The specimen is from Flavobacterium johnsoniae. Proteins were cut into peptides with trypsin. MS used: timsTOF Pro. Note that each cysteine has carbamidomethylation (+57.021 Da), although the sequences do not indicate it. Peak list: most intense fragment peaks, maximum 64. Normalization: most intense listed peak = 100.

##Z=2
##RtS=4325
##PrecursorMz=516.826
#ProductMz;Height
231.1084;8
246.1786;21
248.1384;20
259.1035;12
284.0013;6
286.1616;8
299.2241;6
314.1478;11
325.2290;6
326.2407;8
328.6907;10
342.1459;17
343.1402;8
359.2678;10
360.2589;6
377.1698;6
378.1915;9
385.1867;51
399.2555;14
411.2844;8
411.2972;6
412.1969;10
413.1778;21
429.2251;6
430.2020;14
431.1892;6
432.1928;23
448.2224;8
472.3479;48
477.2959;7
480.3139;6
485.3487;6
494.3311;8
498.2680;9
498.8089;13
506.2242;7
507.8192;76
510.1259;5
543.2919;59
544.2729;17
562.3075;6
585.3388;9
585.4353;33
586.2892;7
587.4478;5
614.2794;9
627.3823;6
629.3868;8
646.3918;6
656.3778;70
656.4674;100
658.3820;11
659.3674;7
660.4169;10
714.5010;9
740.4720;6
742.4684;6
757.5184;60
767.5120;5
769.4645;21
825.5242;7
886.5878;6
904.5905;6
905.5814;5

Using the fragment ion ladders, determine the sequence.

A precursor at m/z 516.826 with charge 2+ means a neutral mass of 1031.637 Da.

y ions, from the C-terminus, starting at water plus a proton (19.018):
y2 246.1786: +227.1608 = a mass that would fit K + V
y3 359.2678: +113.0892 = L/I
y4 472.3479: +113.0801 = L/I
y5 585.4353: +113.0874 = L/I
y6 656.4674: +71.0321 = A
y7 757.5184: +101.0510 = T
y8 904.5905: +147.0721 = F
What is left from the last y ion to MH+: 128.05 = Q

Putting the steps together: QFTALLL<gap 227.1608>. This is not a full sequence. Read L as L or I.

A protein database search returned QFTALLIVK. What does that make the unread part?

The gap of 227.1608 is VK, calculated 227.163.
The whole peptide comes to 1031.638 Da, against 1031.637 measured.

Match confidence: 0.99
Peak identities:
* 246.1786 = y2
* 248.1384 = a2
* 259.1035 = b2-NH3
* 359.2678 = y3
* 411.2972 = internal ALLI
* 430.2020 = b4-H2O
* 431.1892 = b4-NH3
* 448.2224 = b4
* 472.3479 = y4
* 507.8192 = p-H2O++
* 543.2919 = b5-H2O
* 544.2729 = b5-NH3
* 585.4353 = y5
* 656.3778 = b6-H2O
* 656.4674 = y6
* 757.5184 = y7
* 769.4645 = b7-H2O
* 886.5878 = y8-H2O
* 904.5905 = y8